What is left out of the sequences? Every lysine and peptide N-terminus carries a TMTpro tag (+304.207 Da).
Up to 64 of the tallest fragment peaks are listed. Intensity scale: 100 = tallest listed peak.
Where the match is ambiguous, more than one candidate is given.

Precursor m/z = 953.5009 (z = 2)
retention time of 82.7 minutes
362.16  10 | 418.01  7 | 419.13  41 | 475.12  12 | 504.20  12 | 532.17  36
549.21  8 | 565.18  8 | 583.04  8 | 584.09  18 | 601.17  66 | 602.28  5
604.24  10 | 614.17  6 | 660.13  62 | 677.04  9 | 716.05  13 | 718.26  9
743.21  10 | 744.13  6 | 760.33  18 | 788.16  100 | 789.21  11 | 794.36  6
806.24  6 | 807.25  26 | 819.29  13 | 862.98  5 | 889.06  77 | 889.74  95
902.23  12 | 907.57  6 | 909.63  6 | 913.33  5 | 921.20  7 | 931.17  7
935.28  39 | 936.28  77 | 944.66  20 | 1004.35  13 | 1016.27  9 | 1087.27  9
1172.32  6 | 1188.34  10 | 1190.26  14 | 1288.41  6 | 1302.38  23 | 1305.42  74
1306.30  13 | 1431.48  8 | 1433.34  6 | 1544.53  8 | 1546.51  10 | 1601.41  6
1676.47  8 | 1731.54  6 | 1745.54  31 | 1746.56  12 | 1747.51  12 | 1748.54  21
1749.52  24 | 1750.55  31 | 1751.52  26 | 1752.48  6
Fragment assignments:
- y5, 601.17
- y8, 902.23
- y9, 1016.27
- y10, 1087.27
- y11, 1188.34
- y12, 1302.38
- y13, 1431.48
- y14, 1544.53
- b1, 362.16
- b2, 475.12
- b3, 604.24
- b4, 718.26
- b5, 819.29
- b7, 1004.35
- b10, 1305.42
- b12, 1546.51
- b14, 1731.54
- y5-H2O, 583.04
- y5-NH3, 584.09
- b9-H2O, 1172.32
- b10-NH3, 1288.41
- y6 or y13++, 716.05
- y5 isotope, 602.28
- b10 isotope, 1306.30
Peptide call: GLENTANSVDQLGQR
Match probability: 99%
Chemical formula: C72[13C]7H133N23[15N]2O29
Calculated mass: 1904.9877 Da
Intensity explained: 29%
Cleavages seen: 10 of 14
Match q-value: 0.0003
Measured neutral mass: 1904.987 Da

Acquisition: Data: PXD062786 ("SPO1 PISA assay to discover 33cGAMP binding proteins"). The sample under study is from Bacillus phage SPO1. The study asks which proteins in Bacillus phage SPO1-infected cell lysate bind the bacterial immune signal 3′3′-cGAMP, as part of discovering the anti-CBASS protein Acb4. Lysates were incubated with buffer, 3′3′-cGAMP or 3′3′-cGG, heated across a temperature gradient, and the soluble proteins were compared by TMT-multiplexed proteome integral solubility alteration (PISA) proteomics. Protease used: trypsin. Instrument used: Orbitrap Eclipse. Fragmentation used: CID. Fragment masses are of low resolution, good to about 0.5 m/z.